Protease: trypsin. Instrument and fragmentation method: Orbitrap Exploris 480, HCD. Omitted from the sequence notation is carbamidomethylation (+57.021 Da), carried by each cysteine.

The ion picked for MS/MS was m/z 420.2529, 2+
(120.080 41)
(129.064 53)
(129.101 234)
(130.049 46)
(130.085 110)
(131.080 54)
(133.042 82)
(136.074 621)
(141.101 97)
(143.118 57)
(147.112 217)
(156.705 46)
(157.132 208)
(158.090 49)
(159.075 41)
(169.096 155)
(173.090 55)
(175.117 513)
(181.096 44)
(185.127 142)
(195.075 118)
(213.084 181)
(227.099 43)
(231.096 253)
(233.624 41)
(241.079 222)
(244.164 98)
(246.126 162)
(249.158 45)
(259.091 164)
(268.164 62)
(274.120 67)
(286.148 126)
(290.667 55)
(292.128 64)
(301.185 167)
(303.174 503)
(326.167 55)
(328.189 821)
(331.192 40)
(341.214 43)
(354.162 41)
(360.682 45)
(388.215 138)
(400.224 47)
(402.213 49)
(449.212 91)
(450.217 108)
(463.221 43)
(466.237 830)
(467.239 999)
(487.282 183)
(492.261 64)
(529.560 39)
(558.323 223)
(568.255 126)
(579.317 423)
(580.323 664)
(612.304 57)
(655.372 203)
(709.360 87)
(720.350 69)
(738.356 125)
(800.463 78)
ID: LAPAVSPGK
Confidence: confident, 99%
Alternatives: nothing close
Mods: none; Formula: C38H66N10O11; Theoretical neutral mass: 838.4913 Da; Precursor mass error: -0.0 ppm; Bond coverage: 6 of 8
Fragment matches:
(120.080 41) = ?
(129.064 53) = ?
(129.101 234) = y1-H2O
(130.049 46) = ?
(130.085 110) = y1-NH3
(131.080 54) = ?
(133.042 82) = ?
(136.074 621) = ?
(141.101 97) = ?
(143.118 57) = ?
(147.112 217) = y1
(156.705 46) = ?
(157.132 208) = a2
(158.090 49) = ?
(159.075 41) = ?
(169.096 155) = ?
(173.090 55) = ?
(175.117 513) = ?
(181.096 44) = ?
(185.127 142) = b2
(195.075 118) = ?
(213.084 181) = ?
(227.099 43) = ?
(231.096 253) = ?
(233.624 41) = ?
(241.079 222) = ?
(244.164 98) = ?
(246.126 162) = ?
(249.158 45) = ?
(259.091 164) = ?
(268.164 62) = internal-PAV
(274.120 67) = ?
(286.148 126) = ?
(290.667 55) = ?
(292.128 64) = ?
(301.185 167) = y3
(303.174 503) = ?
(326.167 55) = ?
(328.189 821) = y7++
(331.192 40) = ?
(341.214 43) = ?
(354.162 41) = ?
(360.682 45) = ?
(388.215 138) = y4
(400.224 47) = ?
(402.213 49) = ?
(449.212 91) = ?
(450.217 108) = ?
(463.221 43) = ?
(466.237 830) = ?
(467.239 999) = ?
(487.282 183) = y5
(492.261 64) = ?
(529.560 39) = ?
(558.323 223) = y6
(568.255 126) = ?
(579.317 423) = ?
(580.323 664) = ?
(612.304 57) = ?
(655.372 203) = y7
(709.360 87) = ?
(720.350 69) = ?
(738.356 125) = ?
(800.463 78) = ?